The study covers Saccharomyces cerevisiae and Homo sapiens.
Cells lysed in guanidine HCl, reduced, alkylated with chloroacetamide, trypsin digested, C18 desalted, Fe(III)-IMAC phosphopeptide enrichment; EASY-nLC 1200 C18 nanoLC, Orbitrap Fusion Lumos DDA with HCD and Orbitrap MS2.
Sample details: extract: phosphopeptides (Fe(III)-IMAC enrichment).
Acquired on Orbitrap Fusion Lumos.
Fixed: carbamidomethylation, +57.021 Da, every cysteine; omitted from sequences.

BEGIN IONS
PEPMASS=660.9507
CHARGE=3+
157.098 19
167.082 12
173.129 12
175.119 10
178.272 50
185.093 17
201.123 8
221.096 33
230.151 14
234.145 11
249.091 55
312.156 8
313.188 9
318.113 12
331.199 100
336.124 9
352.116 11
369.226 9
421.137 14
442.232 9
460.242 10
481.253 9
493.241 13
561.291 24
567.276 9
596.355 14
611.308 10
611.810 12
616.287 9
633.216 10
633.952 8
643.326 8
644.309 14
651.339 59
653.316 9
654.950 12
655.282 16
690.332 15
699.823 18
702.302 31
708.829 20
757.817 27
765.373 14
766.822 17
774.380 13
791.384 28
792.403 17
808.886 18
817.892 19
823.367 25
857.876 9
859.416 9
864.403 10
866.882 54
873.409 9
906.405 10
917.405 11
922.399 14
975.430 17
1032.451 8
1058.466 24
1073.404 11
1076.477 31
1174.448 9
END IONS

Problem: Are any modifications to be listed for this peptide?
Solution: Yes. The peptide carries the following: oxidation on M1 and phosphorylation on S9.

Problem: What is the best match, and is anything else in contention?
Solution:
1. M(ox)TSLETKTS(ph)DTETEPSK, probability 95%

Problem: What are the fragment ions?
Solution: y(3)-H2O(2+) 157.10 | int SL-CO 173.13 | b(2)-CH4SO 185.09 | int SL 201.12 | a(2) 221.10 | int TK 230.15 | y(2) 234.15 | b(2) 249.09 | y(3)-H2O 313.19 | b(3)-H2O 318.11 | y(3) 331.20 | b(3) 336.12 | y(4)-H2O 442.23 | y(4) 460.24 | y(5) 561.29 | y(12)-H3PO4(2+) 653.32 | precursor-H2O(3+) 654.95 | precursor-NH3(3+) 655.28 | y(6) 690.33 | y(12)(2+) 702.30 | y(13)-H2O(2+) 757.82 | y(13)(2+) 766.82 | y(7) 791.38 | y(15)-H3PO4(2+) 817.89 | y(14)(2+) 823.37 | y(15)-H2O(2+) 857.88 | y(15)(2+) 866.88 | y(8) 906.41 | y(16)(2+) 917.41 | y(9)-H3PO4 975.43 | y(9) 1073.40 | y(10)-H3PO4 1076.48 | y(10) 1174.45

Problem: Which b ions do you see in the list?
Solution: b2 and b3.

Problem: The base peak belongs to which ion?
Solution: The m/z 331.199 peak is y(3), meaning the last 3 residues (PSK), charge 1+.

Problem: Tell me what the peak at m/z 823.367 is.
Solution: That peak, m/z 823.367, is y(14)(2+): the last 14 residues (LETKTSDTETEPSK), charge 2+.

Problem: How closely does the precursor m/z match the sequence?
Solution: Theoretical m/z 660.9500; mass error +1.0 ppm.